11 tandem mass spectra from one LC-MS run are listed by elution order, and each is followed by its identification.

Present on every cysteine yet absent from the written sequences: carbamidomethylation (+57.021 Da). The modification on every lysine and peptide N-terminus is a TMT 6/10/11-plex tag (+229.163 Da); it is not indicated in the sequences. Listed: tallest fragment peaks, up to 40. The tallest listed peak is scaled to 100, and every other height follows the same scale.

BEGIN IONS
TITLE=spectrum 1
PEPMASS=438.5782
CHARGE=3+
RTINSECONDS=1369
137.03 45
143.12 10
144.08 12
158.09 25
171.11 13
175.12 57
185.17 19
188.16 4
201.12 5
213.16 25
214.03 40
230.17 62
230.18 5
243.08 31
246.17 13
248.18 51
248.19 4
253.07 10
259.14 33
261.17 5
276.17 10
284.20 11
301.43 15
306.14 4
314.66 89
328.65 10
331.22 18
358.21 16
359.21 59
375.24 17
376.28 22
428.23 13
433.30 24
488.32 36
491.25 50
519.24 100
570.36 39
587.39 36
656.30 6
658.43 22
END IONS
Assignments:
internal AV-CO: 143.12
y1-NH3: 158.09
internal AV: 171.11
y1: 175.12
internal VL-CO: 185.17
internal VT: 201.12
internal VL: 213.16
cleaved tag: 230.17
y2-NH3: 259.14
y2: 276.17
internal AVL: 284.20
b3++: 328.65
a1: 331.22
y3-NH3: 358.21
b1: 359.21
y3: 375.24
y4: 488.32
a2: 491.25
b2: 519.24
y5-NH3: 570.36
y5: 587.39
b3: 656.30
y6: 658.43
Call: ECHAVLVTR (confident, 99%)

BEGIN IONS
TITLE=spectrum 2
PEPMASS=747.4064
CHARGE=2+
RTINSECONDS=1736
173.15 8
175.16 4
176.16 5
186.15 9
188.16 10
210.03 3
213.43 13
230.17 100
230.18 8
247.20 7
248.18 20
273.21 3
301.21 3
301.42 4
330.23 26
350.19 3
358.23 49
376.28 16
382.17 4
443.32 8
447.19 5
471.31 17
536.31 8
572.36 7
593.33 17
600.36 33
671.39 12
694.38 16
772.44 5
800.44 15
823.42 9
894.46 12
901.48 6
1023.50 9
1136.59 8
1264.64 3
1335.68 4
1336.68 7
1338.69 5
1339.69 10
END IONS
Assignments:
cleaved tag: 230.17
a1: 330.23
b1: 358.23
y1: 376.28
a2: 443.32
b2: 471.31
y2: 536.31
a3: 572.36
y3: 593.33
b3: 600.36
b4: 671.39
y4: 694.38
a5: 772.44
b5: 800.44
y5: 823.42
y6: 894.46
b6: 901.48
y7: 1023.50
y8: 1136.59
Call: QLEAETGCK (confident, 99%)

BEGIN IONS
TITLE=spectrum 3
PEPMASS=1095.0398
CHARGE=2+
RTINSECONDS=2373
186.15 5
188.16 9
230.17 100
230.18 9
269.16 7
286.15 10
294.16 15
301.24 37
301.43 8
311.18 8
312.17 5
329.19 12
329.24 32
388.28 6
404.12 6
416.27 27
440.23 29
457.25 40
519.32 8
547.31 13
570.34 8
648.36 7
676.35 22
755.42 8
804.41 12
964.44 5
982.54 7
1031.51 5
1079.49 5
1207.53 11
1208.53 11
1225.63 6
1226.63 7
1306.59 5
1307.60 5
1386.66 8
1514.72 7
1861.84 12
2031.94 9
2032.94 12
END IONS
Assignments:
cleaved tag: 230.17
y2-NH3: 286.15
a1: 301.24
internal PGR: 311.18
b1: 329.24
a2: 388.28
internal CGGE: 404.12
b2: 416.27
y4-NH3: 440.23
y4: 457.25
a3: 519.32
b3: 547.31
y5: 570.34
a4: 648.36
b4: 676.35
y7: 755.42
b5: 804.41
b6: 964.44
y9: 982.54
b9: 1207.53
b9 isotope: 1208.53
y12: 1225.63
y12 isotope: 1226.63
b10: 1306.59
b10 isotope: 1307.60
Call: VSMEQCGGEVQGQIPGRQ (confident, 99%)

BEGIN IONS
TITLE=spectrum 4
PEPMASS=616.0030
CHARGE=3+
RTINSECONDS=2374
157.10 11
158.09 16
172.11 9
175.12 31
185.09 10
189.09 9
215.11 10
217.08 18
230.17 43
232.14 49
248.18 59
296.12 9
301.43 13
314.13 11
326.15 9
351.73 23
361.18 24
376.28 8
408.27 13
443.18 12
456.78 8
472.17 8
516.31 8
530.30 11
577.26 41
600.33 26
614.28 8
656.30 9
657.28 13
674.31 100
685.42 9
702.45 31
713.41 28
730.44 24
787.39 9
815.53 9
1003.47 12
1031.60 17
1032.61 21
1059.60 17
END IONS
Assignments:
internal PS-CO: 157.10
y1-NH3: 158.09
y1: 175.12
internal PS: 185.09
internal SE-CO: 189.09
y2-NH3: 215.11
internal SE: 217.08
cleaved tag: 230.17
y2: 232.14
internal PSE-H2O: 296.12
internal PSE: 314.13
y3: 361.18
internal PSEE: 443.18
b7-H2O++: 456.78
b8++: 530.30
y5: 577.26
b4-NH3: 600.33
y6-H2O: 656.30
y6-NH3: 657.28
y6: 674.31
a5: 702.45
b5-NH3: 713.41
b5: 730.44
y7: 787.39
y9: 1003.47
a8: 1031.60
a8 isotope: 1032.61
b8: 1059.60
Call: RSSGLISELPSEEGR (confident, 99%)

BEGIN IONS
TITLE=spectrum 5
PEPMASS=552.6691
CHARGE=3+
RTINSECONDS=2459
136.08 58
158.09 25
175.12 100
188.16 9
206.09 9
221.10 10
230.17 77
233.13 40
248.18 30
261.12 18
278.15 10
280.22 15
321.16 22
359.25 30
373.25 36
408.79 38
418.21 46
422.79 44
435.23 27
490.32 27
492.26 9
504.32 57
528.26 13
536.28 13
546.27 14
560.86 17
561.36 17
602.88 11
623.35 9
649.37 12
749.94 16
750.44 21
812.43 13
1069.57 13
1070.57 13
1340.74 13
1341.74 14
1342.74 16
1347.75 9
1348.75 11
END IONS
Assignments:
imm(Y): 136.08
y1-NH3: 158.09
y1: 175.12
cleaved tag: 230.17
internal PY-CO: 233.13
internal PY: 261.12
y2-NH3: 321.16
b3++: 373.25
y3-NH3: 418.21
b4++: 422.79
y3: 435.23
b5++: 504.32
y4: 536.28
b6++: 560.86
b6++ isotope: 561.36
y5: 649.37
y6: 812.43
y9: 1069.57
y9 isotope: 1070.57
Call: KGTVYLTPYR (confident, 99%)

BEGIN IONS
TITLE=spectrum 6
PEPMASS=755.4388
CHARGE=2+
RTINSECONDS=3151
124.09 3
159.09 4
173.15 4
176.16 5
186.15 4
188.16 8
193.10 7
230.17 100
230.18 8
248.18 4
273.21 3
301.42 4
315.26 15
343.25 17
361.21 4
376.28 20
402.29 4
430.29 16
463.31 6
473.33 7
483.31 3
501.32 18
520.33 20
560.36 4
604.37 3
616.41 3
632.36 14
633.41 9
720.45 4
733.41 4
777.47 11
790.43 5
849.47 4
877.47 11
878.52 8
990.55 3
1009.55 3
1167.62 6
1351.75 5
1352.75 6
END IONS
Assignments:
cleaved tag: 230.17
a1: 315.26
b1: 343.25
y1: 376.28
a2: 402.29
b2: 430.29
y2: 463.31
a3: 473.33
b3-H2O: 483.31
b3: 501.32
y3: 520.33
a4: 604.37
b4: 632.36
y4: 633.41
y5: 720.45
b5: 733.41
y6: 777.47
b6: 790.43
a7: 849.47
b7: 877.47
y7: 878.52
b8: 990.55
y8: 1009.55
y10: 1167.62
Call: LSAMTGSIGSK (confident, 99%)

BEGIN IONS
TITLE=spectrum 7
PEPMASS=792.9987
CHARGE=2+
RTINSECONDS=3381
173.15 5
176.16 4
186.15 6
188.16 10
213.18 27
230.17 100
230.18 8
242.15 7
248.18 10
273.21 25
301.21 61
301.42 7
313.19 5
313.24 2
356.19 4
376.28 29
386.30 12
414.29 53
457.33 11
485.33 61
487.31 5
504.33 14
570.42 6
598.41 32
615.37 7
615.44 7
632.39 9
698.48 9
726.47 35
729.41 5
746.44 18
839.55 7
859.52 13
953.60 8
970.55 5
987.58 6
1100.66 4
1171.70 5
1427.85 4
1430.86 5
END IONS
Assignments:
cleaved tag: 230.17
internal LQ: 242.15
a1: 273.21
b1: 301.21
internal ALQ: 313.19
internal QLN: 356.19
y1: 376.28
a2: 386.30
b2: 414.29
a3: 457.33
b3: 485.33
y2-NH3: 487.31
y2: 504.33
a4: 570.42
b4: 598.41
y3-NH3: 615.37
y3: 632.39
a5: 698.48
b5: 726.47
y4-NH3: 729.41
y4: 746.44
b6: 839.55
y5: 859.52
b7: 953.60
y6-NH3: 970.55
y6: 987.58
y7: 1100.66
y8: 1171.70
Call: ALALQLNQQK (confident, 99%)

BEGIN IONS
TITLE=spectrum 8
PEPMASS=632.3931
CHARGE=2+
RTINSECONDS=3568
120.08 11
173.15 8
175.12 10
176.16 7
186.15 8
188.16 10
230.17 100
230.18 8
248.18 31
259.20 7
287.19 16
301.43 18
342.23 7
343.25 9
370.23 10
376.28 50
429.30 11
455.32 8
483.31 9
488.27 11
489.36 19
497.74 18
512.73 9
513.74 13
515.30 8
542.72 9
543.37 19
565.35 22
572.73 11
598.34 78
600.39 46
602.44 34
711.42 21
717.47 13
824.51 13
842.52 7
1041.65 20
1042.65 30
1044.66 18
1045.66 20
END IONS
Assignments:
cleaved tag: 230.17
a1: 259.20
b1: 287.19
b2-CH4SO: 370.23
y1: 376.28
b3-CH4SO: 483.31
y2: 489.36
b4-CH4SO: 598.34
precursor-CH4SO++: 600.39
y3: 602.44
b5-CH4SO: 711.42
y4: 717.47
b6-CH4SO: 824.51
Call: GM[Oxidation]LDLLK (confident, 99%)

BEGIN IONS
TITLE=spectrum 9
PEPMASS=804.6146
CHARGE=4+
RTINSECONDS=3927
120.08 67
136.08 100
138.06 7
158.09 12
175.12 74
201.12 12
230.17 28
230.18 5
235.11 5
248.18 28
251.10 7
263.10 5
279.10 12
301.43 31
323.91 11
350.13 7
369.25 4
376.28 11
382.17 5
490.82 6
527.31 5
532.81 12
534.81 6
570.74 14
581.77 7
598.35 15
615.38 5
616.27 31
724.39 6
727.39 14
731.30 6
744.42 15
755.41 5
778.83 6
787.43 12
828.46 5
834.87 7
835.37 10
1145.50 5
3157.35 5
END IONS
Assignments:
imm(F): 120.08
imm(Y): 136.08
y1-NH3: 158.09
y1: 175.12
cleaved tag: 230.17
internal SF: 235.11
internal DY-CO: 251.10
internal FD: 263.10
internal DY: 279.10
internal SFD: 350.13
b3-NH3: 527.31
y8++: 581.77
b4-NH3: 598.35
b4: 615.38
y4: 616.27
b5-NH3: 727.39
y5: 731.30
b5: 744.42
y12++: 834.87
y12++ isotope: 835.37
y8-NH3: 1145.50
Call: RSAAEM[Oxidation]YGSSFDLDYDFQRDYYDR (probable, 90%)

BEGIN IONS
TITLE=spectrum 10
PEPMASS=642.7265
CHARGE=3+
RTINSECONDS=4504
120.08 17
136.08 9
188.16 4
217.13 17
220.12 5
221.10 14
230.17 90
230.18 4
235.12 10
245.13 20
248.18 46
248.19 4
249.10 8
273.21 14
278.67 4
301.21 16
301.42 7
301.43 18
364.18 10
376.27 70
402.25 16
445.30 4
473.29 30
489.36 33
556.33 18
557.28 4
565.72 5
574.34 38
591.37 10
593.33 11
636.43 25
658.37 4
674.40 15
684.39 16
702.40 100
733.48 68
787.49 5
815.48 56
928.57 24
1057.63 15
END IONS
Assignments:
imm(F): 120.08
internal PF-CO: 217.13
cleaved tag: 230.17
internal HP: 235.12
internal PF: 245.13
a1: 273.21
b1: 301.21
y1: 376.27
b2: 402.25
a3: 445.30
b3: 473.29
y2: 489.36
b4-H2O: 556.33
b4: 574.34
y3: 636.43
a5: 674.40
b5-H2O: 684.39
b5: 702.40
y4: 733.48
a6: 787.49
b6: 815.48
b7: 928.57
Call: ATATQLLQHPFIK (confident, 99%)

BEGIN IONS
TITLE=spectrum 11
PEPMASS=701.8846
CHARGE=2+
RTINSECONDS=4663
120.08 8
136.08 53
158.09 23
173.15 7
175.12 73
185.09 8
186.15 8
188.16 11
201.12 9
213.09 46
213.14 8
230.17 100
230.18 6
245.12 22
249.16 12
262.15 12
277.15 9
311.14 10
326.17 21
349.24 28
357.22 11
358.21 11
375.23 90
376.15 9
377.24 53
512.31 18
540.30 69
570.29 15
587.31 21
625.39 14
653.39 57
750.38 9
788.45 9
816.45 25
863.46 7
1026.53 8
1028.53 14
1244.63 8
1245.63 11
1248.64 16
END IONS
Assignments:
imm(F): 120.08
imm(Y): 136.08
y1-NH3: 158.09
y1: 175.12
internal PD-CO: 185.09
internal LS: 201.12
internal PD: 213.09
cleaved tag: 230.17
y2-NH3: 245.12
internal YL-CO: 249.16
y2: 262.15
internal YL: 277.15
internal PDL: 326.17
a1: 349.24
y3-H2O: 357.22
y3-NH3: 358.21
y3: 375.23
internal YPD: 376.15
b1: 377.24
a2: 512.31
b2: 540.30
y5-NH3: 570.29
y5: 587.31
a3: 625.39
b3: 653.39
y6: 750.38
a4: 788.45
b4: 816.45
y7: 863.46
y8: 1026.53
b6: 1028.53
Call: FYLYPDLSR (probable, 85%) / FYLYPDISR (unlikely, 10%)

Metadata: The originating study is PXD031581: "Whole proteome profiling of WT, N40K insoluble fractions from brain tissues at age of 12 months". Species: Mus musculus. Cleavage enzyme: trypsin. Spectra were acquired by HCD fragmentation; the instrument was Q Exactive HF.